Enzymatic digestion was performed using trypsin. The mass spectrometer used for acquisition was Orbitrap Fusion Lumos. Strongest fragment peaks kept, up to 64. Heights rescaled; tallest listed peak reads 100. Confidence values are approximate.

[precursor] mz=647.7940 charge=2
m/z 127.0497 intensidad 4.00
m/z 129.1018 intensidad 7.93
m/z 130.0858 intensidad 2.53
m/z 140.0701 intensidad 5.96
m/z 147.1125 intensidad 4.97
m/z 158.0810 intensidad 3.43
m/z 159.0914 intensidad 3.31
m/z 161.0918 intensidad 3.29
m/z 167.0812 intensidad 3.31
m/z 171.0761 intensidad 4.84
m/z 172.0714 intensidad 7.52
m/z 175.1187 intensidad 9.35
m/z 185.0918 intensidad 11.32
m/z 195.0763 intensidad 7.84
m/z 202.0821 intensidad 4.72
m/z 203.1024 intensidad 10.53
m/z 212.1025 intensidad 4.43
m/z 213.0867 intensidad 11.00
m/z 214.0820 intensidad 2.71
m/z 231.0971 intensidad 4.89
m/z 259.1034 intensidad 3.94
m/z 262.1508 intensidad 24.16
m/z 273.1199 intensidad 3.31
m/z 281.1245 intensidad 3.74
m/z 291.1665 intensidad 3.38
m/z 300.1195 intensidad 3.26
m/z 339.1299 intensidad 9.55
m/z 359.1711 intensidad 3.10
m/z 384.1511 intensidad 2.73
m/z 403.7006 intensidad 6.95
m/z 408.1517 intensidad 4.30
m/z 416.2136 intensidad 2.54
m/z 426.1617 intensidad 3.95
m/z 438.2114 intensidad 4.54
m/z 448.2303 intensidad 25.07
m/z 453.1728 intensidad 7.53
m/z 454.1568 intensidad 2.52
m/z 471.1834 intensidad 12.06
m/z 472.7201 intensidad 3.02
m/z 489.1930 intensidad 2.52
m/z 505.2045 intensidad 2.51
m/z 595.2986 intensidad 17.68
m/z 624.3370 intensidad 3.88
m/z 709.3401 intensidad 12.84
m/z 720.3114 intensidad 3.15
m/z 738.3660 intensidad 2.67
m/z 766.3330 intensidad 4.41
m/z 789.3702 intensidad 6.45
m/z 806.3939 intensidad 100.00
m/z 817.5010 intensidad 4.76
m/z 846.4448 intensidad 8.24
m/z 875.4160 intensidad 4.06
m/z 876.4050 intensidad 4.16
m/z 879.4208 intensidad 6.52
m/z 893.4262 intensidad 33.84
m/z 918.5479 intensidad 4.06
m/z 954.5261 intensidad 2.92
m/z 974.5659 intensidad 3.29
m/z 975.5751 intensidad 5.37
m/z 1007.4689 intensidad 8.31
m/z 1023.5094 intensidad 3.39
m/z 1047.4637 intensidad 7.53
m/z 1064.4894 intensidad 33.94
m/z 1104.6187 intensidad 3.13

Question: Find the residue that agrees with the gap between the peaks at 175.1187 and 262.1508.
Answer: The step is 87.0321; serine (S) has residue mass 87.0320 and matches it.

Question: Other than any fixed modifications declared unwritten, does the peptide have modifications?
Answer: Negative.

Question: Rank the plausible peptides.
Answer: ETGNSPNFWSR
Confidence: almost certain

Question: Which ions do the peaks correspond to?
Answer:
175.1187	y1
262.1508	y2
448.2303	y3
595.2986	y4
709.3401	y5
806.3939	y6
403.7006	y6 2+
893.4262	y7
1007.4689	y8
1064.4894	y9
231.0971	b2
489.1930	b5
789.3702	y6-NH3
875.4160	y7-H2O
876.4050	y7-NH3
438.2114	y7-H2O 2+
1047.4637	y9-NH3
213.0867	b2-H2O
384.1511	b4-H2O
471.1834	b5-H2O
203.1024	a2
167.0812	internal-SP-H2O
172.0714	internal-GN
185.0918	internal-SP
202.0821	internal-NS
212.1025	internal-PN
259.1034	internal-GNS
273.1199	internal-TGN
359.1711	internal-PNF
159.0914	immonium W

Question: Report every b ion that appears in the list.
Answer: b2 and b5.